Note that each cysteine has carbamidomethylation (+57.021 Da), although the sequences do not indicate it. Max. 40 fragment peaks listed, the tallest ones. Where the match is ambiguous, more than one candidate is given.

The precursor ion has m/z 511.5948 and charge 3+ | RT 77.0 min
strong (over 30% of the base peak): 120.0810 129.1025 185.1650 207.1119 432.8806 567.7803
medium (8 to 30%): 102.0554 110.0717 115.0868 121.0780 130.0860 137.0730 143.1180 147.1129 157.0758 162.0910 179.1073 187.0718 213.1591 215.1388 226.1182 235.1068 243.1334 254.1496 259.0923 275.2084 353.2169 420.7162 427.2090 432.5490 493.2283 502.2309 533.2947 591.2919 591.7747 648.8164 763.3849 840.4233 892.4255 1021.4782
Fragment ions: 567.7803 (y9++) | 129.1025 (y1-H2O) | 147.1129 (y1) | 502.2309 (y8-H2O++) | 102.0554 (a1) | 892.4255 (y7) | 1021.4782 (y8) | 533.2947 (y4) | 130.0860 (y1-NH3) | 763.3849 (y6) | 275.2084 (y2) | 187.0718 (b2)
Sequences that fit: {"EGLVLEETEEEKK": 0.99}
Modified residues: none; Calculated mass: 1531.7617 Da; Explained intensity: 29%; Bond coverage: 8 of 12; Measured neutral mass: 1531.763 Da; Residues the ladder does not order: E1-G2, L3-V4, T8-E9

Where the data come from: The sample material stems from Physcomitrium patens. The study asks how loss of the plastid/mitochondrial glutathione reductase GR1 affects the moss proteome and redox balance. Wild-type background (redox sensor line) and gr1 knockout protonema were metabolically labelled with 15N and mixed, under low light or after 1 h of high light, with one label swap per light condition. Sample conditions: material: protonema; treatment: low light; mixed genotypes: wild type background (plastid roGFP2 sensor line) and gr1 knockout. Protein digestion was performed with trypsin. Fragmentation was carried out by HCD, with Q Exactive as the instrument.